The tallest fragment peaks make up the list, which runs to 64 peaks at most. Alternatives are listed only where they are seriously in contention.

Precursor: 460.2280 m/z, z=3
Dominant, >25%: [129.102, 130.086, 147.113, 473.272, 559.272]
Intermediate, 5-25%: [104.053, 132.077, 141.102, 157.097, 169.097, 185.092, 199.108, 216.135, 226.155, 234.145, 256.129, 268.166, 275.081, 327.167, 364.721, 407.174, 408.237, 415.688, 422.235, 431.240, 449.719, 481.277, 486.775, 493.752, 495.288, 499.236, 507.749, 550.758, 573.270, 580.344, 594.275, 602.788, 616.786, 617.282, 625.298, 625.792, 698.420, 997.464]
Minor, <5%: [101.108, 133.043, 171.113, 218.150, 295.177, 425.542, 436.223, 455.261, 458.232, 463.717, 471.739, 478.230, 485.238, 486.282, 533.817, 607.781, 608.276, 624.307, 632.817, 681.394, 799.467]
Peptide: NC[+57.0215]DQRRIAMSK, confident, 99%
Formula: C53H95N21O18S2
Theoretical neutral mass: 1377.6605 Da
Share of listed intensity explained: 50%
Bonds covered: 8 of 10
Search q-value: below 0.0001
Protein: Vacuole membrane protein 1 (Vmp1, Q99KU0)
Position in protein: 7-17
Measured neutral mass: 1377.662 Da
What each peak is: {"immonium K": 101.108, "immonium M": 104.053, "y1-H2O": 129.102, "y1-NH3": 130.086, "immonium C(cam)": 133.043, "y1": 147.113, "y2-H2O": 216.135, "y2": 234.145, "b2": 275.081, "b6-NH3 2+": 407.174, "b6 2+": 415.688, "y4": 436.223, "b7-NH3 2+": 463.717, "y8-H2O 2+": 486.282, "y8-NH3 2+": 486.775, "y8 2+": 495.288, "b8-NH3 2+": 499.236, "b8 2+": 507.749, "b9 2+": 573.270, "b10-H2O 2+": 607.781, "b10-NH3 2+": 608.276, "b10 2+": 616.786, "b10 2+ isotope": 617.282, "y10-NH3 2+": 624.307, "y10 2+": 632.817, "b8-NH3": 997.464}
Probable co-eluting peptide: SPKPAVTPKPSAAK/3 at m/z 460.28, with b2 185.092, y2 218.150, y5 473.272, b5 481.277, b6 580.344, b7 681.394, y7 698.420, y8 799.467

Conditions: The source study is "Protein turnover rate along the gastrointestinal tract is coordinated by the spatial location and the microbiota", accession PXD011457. In terms of species, the sample is from Mus musculus. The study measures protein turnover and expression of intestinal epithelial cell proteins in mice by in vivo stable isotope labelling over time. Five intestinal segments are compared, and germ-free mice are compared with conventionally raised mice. Experimental condition: fraction: SAX fraction pH 11. Enzyme: trypsin. Note that fragmentation was by HCD.